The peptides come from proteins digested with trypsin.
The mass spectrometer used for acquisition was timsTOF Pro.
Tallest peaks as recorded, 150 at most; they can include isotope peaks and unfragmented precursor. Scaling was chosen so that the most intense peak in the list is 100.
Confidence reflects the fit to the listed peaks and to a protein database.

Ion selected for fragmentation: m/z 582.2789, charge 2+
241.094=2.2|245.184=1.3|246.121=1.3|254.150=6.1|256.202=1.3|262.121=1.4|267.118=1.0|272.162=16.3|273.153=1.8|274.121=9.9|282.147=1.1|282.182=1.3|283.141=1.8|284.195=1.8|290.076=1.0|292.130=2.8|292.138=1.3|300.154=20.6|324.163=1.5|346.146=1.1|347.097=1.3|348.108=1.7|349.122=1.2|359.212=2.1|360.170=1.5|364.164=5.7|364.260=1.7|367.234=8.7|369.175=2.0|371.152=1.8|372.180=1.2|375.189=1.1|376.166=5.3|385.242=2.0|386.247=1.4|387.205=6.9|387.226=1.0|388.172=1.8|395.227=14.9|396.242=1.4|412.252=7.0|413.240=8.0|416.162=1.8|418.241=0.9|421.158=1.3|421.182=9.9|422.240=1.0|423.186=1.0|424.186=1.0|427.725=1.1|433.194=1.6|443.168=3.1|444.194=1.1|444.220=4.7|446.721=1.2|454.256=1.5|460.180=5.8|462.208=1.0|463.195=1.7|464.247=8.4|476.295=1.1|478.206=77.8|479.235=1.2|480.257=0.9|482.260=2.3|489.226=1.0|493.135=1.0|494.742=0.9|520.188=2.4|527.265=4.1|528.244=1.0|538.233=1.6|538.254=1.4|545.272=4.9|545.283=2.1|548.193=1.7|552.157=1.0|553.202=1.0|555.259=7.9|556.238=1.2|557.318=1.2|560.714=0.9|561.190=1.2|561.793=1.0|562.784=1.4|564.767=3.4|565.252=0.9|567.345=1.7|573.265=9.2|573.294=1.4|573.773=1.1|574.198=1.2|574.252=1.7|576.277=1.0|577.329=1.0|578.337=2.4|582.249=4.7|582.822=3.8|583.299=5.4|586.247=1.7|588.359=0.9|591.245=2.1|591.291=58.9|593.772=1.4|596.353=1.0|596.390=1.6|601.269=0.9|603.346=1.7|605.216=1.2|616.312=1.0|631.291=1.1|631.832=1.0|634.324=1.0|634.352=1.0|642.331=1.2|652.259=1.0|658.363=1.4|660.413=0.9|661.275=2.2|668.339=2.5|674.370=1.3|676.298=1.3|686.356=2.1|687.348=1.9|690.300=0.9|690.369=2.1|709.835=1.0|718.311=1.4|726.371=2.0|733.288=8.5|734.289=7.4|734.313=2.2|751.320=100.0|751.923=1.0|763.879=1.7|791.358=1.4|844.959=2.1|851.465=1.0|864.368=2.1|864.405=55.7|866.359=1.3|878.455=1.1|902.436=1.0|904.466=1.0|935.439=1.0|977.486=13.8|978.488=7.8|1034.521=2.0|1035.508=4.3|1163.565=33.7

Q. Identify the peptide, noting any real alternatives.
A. EGLLC[+57.0215]IGGC[+57.0215]GK (0.99)

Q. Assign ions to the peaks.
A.
364.164: y3
421.182: y4
478.206: y5
591.291: y6
751.320: y7
376.166: y7^2
864.405: y8
977.486: y9
1034.521: y10
300.154: b3
413.240: b4
573.265: b5
686.356: b6
282.147: b3-18
395.227: b4-18
555.259: b5-18
668.339: b6-18
272.162: a3
385.242: a4
545.272: a5
274.121: internal LC[+57.0215]
284.195: internal GLL
387.205: internal LLC[+57.0215]
978.488: y9 iso1

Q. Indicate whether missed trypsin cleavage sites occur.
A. No missed cleavages.

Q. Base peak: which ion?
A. At m/z 751.320: y7, corresponding to the last 7 residues (CIGGCGK), charge 1+.

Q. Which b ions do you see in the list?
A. b3, b4, b5 and b6.